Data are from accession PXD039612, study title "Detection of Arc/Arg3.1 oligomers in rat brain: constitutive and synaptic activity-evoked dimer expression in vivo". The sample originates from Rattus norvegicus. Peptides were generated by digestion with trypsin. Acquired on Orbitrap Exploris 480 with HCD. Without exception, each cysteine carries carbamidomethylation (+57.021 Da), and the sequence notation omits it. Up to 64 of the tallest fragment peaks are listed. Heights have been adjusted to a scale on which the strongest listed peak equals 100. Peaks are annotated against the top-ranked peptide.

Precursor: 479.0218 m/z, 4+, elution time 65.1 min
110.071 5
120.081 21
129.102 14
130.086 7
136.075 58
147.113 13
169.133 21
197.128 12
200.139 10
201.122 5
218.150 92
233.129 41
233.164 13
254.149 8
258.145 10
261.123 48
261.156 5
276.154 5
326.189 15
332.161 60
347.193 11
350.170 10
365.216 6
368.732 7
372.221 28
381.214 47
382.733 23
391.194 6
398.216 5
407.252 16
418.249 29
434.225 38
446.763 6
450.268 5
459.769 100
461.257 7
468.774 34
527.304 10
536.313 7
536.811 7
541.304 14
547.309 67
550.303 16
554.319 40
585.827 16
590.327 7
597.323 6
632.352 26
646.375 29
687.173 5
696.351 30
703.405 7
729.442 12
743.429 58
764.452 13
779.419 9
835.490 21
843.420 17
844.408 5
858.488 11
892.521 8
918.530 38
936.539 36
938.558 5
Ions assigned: {"b8-H2O(2+)": 459.769, "y5": 547.309, "internal YAP": 332.161, "y7": 743.429, "imm(Y)": 136.075, "b4": 554.319, "y4": 434.225, "b8-H2O": 918.530, "b8": 936.539, "b8(2+)": 468.774, "y6": 646.375, "b7(2+)": 418.249, "y7(2+)": 372.221, "b6(2+)": 382.733, "b7": 835.490, "internal PV-CO": 169.133, "imm(F)": 120.081, "b10(2+)": 585.827, "b3": 407.252, "b9(2+)": 550.303, "b5(2+)": 326.189, "b9-H2O(2+)": 541.304, "y1-H2O": 129.102, "b6": 764.452, "y1": 147.113, "internal PV": 197.128, "y3": 347.193, "y2-H2O": 258.145, "y1-NH3": 130.086, "b4-H2O": 536.313, "internal PVISAE": 597.323, "y2": 276.154, "internal IS": 201.122, "imm(H)": 110.071, "internal IHF": 398.216}
First choice: RIHFPLATYAPVISAEK
Confidence in the match: 99%
Molecular formula: C90H141N23O23 | Theoretical neutral mass: 1912.0571 Da | Bonds covered: 14 of 16 | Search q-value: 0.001 | Termini: one end was not made by the enzyme